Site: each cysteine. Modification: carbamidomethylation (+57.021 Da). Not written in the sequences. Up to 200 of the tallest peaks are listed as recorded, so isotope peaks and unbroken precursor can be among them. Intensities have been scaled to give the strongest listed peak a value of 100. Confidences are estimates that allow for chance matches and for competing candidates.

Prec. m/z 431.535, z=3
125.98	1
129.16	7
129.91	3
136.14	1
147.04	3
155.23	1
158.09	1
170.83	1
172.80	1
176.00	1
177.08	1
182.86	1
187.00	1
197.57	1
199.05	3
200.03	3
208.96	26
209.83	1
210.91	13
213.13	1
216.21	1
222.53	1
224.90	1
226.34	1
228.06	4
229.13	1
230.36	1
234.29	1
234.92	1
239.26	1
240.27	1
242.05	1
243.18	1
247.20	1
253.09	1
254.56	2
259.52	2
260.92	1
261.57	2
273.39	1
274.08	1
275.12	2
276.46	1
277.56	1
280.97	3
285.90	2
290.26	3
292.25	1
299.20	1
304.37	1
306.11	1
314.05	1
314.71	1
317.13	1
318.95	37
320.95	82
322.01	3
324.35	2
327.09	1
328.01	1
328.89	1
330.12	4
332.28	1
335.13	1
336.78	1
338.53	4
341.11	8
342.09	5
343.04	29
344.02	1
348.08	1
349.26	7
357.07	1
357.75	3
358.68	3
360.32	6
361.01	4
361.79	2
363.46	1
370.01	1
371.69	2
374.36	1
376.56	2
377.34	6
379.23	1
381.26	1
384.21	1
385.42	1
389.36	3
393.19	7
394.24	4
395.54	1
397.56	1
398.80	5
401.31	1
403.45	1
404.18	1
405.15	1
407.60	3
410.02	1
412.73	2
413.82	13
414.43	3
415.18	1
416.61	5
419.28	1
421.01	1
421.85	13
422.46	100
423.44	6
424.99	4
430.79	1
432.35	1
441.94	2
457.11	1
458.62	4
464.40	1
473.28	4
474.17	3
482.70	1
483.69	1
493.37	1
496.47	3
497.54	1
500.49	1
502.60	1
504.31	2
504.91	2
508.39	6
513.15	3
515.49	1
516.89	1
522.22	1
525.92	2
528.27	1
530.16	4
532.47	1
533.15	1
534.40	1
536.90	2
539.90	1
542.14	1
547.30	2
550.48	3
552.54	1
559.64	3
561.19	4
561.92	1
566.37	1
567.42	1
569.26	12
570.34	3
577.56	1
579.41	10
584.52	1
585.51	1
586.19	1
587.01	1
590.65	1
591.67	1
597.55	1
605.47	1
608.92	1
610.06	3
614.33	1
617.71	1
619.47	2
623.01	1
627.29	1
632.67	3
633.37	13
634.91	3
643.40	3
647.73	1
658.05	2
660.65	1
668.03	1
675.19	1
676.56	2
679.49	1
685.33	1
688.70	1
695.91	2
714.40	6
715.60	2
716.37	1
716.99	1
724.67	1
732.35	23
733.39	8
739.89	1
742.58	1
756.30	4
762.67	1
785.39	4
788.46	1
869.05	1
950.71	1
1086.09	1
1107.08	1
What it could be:
* KQEQEAAMSDR - high
Mods: none | Chemical formula: C50H85N17O21S | Monoisotopic mass: 1291.5827 Da | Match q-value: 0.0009 | Order not shown by the fragments: K1-E5, S9-R11
Fragment annotation: 360.32 -> y3-NH3 | 377.34 -> y3 | 496.47 -> b4-H2O | 497.54 -> b4-H2O isotope | 508.39 -> y4 | 579.41 -> y5 | 633.37 -> y6-NH3 | 643.40 -> b5 | 714.40 -> b6 | 785.39 -> b7

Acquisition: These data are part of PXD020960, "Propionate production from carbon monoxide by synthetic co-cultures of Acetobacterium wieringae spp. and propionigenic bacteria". The study covers Acetobacterium wieringae and Anaerotignum neopropionicum DSM 3847. The peptides come from proteins digested with trypsin. Fragmentation: CID; instrument: LTQ Orbitrap. MS2 resolution: low (0.5 m/z tolerance).